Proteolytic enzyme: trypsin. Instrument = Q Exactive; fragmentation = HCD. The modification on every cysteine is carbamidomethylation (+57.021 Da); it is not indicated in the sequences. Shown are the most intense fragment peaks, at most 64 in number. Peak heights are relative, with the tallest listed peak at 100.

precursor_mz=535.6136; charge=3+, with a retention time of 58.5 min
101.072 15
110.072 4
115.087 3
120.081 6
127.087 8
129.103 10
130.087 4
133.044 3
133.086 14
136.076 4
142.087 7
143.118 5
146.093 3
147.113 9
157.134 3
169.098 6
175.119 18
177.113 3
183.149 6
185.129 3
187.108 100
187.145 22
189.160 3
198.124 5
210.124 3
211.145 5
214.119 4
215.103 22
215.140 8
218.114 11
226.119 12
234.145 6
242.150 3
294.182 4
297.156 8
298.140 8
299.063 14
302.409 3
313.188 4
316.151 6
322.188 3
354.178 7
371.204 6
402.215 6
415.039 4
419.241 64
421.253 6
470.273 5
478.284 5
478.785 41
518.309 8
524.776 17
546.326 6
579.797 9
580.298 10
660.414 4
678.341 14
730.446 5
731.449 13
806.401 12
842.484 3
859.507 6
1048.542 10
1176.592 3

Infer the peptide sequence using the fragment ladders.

The 3+ precursor at m/z 535.6136 corresponds to a neutral mass of 1603.819 Da.

The y series is read from the C-terminus and starts from water plus a proton (19.018):
y1 175.119: +156.101 = R
y2 322.188: +147.069 = F
y3 419.241: +97.053 = P
y4 518.309: +99.068 = V
y5 678.341: +160.032 = C(+57.02)
y6 806.401: +128.060 = Q
y ion 1048.542: +242.141 = perhaps E + L/I, or K + N (order unknown)
y ion 1176.592: +128.050 = Q
End of the y ladder to MH+: 428.23 = a gap (residues unknown)

Here is the b series, read from the N-terminus and starting from a proton (1.007):
b2 215.103: +214.096 = perhaps D + V (order unknown)
b3 316.151: +101.048 = T

Given the precursor mass, the b ion at 316.151 and the y ion at 1176.592 break bonds that are 113.09 apart: L/I

Putting the steps together: (214.096 Da)TLQ(242.141 Da)QCVPFR. This is not a full sequence. Mass does not tell L from I, so L stands for either.

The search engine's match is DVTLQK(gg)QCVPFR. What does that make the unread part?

214.096 Da is DV, whose residues add up to 214.095.
242.141 Da is K(gg), whose residues add up to 242.138.
Peptide mass: 1603.814 Da (calculated).

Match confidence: firm, 99%
Labelled peaks:
175.119	y1
322.188	y2
419.241	y3
210.124	y3++
518.309	y4
678.341	y5
806.401	y6
1048.542	y7
524.776	y7++
1176.592	y8
215.103	b2
316.151	b3
402.215	y3-NH3
298.140	b3-H2O
187.108	a2
187.145	TL-CO internal
215.140	TL internal
242.150	LQ internal
371.204	QK(gg) internal
101.072	immonium Q
120.081	immonium F
133.044	immonium C(cam)